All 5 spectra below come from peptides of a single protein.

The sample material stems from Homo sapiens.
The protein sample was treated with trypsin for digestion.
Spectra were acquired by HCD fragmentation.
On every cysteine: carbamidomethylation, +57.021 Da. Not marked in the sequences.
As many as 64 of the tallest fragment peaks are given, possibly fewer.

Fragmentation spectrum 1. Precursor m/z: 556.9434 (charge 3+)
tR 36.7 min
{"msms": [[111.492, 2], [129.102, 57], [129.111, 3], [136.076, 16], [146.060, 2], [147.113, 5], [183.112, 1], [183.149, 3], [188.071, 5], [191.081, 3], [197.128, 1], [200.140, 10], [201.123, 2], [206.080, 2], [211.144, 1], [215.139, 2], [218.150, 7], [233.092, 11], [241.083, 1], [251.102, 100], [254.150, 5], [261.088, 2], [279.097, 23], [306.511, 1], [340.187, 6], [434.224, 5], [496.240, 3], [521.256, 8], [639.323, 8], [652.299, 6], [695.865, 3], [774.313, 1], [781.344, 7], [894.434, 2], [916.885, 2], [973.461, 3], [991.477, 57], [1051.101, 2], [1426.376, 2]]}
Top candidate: DYISAKPLEMSSEAK
Probability: 99%
Assigned peaks:
m/z 129.102: y1-H2O
m/z 136.076: Imm-Y
m/z 147.113: y1
m/z 183.149: int(PL-CO)
m/z 200.140: y2-H2O
m/z 201.123: y2-NH3
m/z 211.144: int(PL)
m/z 218.150: y2
m/z 251.102: a2
m/z 261.088: b2-H2O
m/z 279.097: b2
m/z 340.187: int(PLE)
m/z 434.224: y4
m/z 496.240: y9++
m/z 521.256: y5
m/z 639.323: y12++
m/z 652.299: y6
m/z 695.865: y13++
m/z 781.344: y7
m/z 973.461: y9-H2O
m/z 991.477: y9

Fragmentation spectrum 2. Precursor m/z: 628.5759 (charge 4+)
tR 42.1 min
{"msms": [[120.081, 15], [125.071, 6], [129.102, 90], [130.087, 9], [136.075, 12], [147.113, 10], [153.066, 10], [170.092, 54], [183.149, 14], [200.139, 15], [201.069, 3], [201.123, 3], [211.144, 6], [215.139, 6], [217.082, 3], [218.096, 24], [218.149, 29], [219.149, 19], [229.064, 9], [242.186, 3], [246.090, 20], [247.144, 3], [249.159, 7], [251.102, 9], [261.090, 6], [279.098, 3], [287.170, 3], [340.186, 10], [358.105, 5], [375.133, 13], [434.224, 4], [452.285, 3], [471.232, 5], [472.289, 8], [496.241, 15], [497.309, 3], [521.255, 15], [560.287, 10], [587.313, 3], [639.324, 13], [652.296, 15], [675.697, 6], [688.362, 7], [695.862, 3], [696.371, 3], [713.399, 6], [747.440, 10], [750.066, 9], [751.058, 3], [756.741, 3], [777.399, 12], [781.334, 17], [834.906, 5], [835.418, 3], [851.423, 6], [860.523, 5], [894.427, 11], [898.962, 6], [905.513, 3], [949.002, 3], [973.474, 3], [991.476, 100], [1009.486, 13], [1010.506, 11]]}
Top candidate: NMEIKVKDYISAKPLEMSSEAK
Probability: 99%
Assigned peaks:
m/z 129.102: y1-H2O
m/z 130.087: y1-NH3
m/z 136.075: Imm-Y
m/z 147.113: y1
m/z 183.149: int(PL-CO)
m/z 200.139: y2-H2O
m/z 201.123: y2-NH3
m/z 211.144: int(PL)
m/z 217.082: int(SE)
m/z 218.096: a2
m/z 218.149: y2
m/z 229.064: b2-NH3
m/z 242.186: int(IK)
m/z 246.090: b2
m/z 251.102: int(DY-CO)
m/z 261.090: int(ME)
m/z 279.098: int(DY)
m/z 287.170: int(SAK)
m/z 340.186: int(PLE)
m/z 358.105: b3-NH3
m/z 375.133: b3
m/z 434.224: y4
m/z 496.241: y9++
m/z 521.255: y5
m/z 560.287: y10++
m/z 639.324: y12++
m/z 652.296: y6
m/z 695.862: y13++
m/z 777.399: y14++
m/z 781.334: y7
m/z 834.906: y15++
m/z 894.427: y8
m/z 898.962: y16++
m/z 973.474: y9-H2O
m/z 991.476: y9
Probable co-eluting peptide: VFGTYTDVTPR, charge 2, m/z 628.32; its peaks: b2 247.144, y4 472.289, y5 587.313, y6 688.362, y7 851.423

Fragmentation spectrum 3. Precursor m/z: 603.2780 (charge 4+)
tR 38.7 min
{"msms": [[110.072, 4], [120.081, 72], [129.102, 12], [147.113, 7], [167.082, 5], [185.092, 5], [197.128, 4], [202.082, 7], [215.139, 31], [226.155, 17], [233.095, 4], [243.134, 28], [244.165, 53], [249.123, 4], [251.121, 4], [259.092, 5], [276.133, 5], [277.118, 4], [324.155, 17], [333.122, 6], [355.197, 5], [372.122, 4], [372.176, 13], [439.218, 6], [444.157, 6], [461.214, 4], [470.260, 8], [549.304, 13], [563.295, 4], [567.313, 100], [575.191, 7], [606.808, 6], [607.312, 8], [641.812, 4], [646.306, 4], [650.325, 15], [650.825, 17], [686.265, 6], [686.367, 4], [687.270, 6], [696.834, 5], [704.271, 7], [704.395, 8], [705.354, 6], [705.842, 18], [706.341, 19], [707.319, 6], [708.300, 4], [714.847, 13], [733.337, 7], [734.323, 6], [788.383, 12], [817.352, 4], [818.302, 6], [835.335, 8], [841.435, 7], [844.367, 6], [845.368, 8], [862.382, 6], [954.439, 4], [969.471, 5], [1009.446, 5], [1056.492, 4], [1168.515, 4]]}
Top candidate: LEEMSNMFQ[+0.9840]SSGVQHHPPEPK
Probability: 95%
Assigned peaks:
m/z 110.072: Imm-H
m/z 120.081: Imm-F
m/z 129.102: y1-H2O
m/z 147.113: y1
m/z 202.082: int(SN)
m/z 215.139: a2
m/z 226.155: y2-H2O
m/z 243.134: b2
m/z 244.165: y2
m/z 249.123: int(FQ[+0.9840]-CO)
m/z 259.092: int(EE)
m/z 277.118: int(FQ[+0.9840])
m/z 324.155: int(PPE)
m/z 333.122: int(MSN)
m/z 355.197: y3-H2O
m/z 372.176: b3
m/z 461.214: int(HPPE)
m/z 470.260: y4
m/z 549.304: y5-H2O
m/z 563.295: y10++
m/z 567.313: y5
m/z 606.808: y11++
m/z 607.312: y11++ M+1
m/z 641.812: y12-NH3++
m/z 650.325: y12++
m/z 650.825: y12++ M+1
m/z 686.367: y6-H2O
m/z 687.270: b6-NH3
m/z 705.842: y13-H2O++
m/z 706.341: y13-H2O++ M+1
m/z 714.847: y13++
m/z 788.383: y14++
m/z 818.302: b7-NH3
m/z 835.335: b7
m/z 841.435: y7
m/z 954.439: y17++

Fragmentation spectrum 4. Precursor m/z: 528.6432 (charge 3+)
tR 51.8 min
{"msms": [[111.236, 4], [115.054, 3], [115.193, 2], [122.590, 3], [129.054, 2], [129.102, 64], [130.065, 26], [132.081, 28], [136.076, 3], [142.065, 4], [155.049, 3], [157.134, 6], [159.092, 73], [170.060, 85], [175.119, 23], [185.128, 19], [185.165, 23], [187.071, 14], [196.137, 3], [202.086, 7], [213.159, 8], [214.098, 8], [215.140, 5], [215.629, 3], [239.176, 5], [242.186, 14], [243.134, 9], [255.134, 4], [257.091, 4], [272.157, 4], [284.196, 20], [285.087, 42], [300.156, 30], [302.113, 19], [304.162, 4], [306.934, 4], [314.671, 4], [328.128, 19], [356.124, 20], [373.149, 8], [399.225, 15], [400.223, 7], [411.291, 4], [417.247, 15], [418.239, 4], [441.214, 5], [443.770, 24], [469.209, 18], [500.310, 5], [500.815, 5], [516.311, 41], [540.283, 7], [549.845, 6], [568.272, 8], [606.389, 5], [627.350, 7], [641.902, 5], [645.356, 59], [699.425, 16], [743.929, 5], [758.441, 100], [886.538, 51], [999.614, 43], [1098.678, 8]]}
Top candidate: WDALVIKLEVIER
Probability: 99%
Assigned peaks:
m/z 157.134: int(AL-CO)
m/z 159.092: Imm-W
m/z 175.119: y1
m/z 185.128: int(AL)
m/z 185.165: int(LV-CO)
m/z 187.071: int(DA)
m/z 213.159: int(LV)
m/z 215.140: int(LE-CO)
m/z 242.186: int(IK)
m/z 243.134: int(LE)
m/z 284.196: int(ALV)
m/z 300.156: int(DAL)
m/z 302.113: b2
m/z 304.162: y2
m/z 314.671: y5-NH3++
m/z 373.149: b3
m/z 399.225: int(DALV)
m/z 400.223: y3-NH3
m/z 417.247: y3
m/z 443.770: y7++
m/z 500.310: y8++
m/z 500.815: y8++ M+1
m/z 516.311: y4
m/z 549.845: y9++
m/z 606.389: y10++
m/z 627.350: y5-H2O
m/z 641.902: y11++
m/z 645.356: y5
m/z 699.425: y12++
m/z 758.441: y6
m/z 886.538: y7
m/z 999.614: y8
m/z 1098.678: y9

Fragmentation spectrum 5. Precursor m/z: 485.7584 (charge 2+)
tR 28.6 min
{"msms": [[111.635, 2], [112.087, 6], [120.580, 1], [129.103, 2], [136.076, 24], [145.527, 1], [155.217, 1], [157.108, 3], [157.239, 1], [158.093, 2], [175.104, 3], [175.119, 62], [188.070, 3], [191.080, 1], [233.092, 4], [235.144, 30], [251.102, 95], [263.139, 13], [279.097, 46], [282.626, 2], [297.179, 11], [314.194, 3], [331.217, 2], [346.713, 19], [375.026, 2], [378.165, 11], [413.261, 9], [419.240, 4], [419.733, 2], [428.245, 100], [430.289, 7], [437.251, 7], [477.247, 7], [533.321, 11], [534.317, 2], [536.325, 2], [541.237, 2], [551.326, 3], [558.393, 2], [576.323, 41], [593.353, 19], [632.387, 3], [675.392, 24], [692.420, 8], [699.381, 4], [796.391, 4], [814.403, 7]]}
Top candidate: DYVYVRR
Probability: 99%
Assigned peaks:
m/z 112.087: Imm-R-NH3
m/z 136.076: Imm-Y
m/z 157.108: y1-H2O
m/z 158.093: y1-NH3
m/z 175.119: y1
m/z 235.144: int(YV-CO)
m/z 251.102: a2
m/z 263.139: int(YV)
m/z 279.097: b2
m/z 297.179: y4++
m/z 314.194: y2-NH3
m/z 331.217: y2
m/z 346.713: y5++
m/z 378.165: b3
m/z 413.261: y3-NH3
m/z 419.240: int(YVR)
m/z 419.733: y6-NH3++
m/z 428.245: y6++
m/z 430.289: y3
m/z 477.247: parent-NH3++
m/z 576.323: y4-NH3
m/z 593.353: y4
m/z 675.392: y5-NH3
m/z 692.420: y5
m/z 796.391: b6

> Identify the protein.
StAR-related lipid transfer protein 7, mitochondrial (STARD7, Q9NQZ5).

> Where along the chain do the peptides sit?
LEEMSNMFQSSGVQHHPPEPK (105-125), WDALVIKLEVIER (192-204), DYVYVRR (227-233), NMEIKVKDYISAKPLEMSSEAK (327-348), DYISAKPLEMSSEAK (334-348).

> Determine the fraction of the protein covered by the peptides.
Out of 370 residues, 63; that is 17%.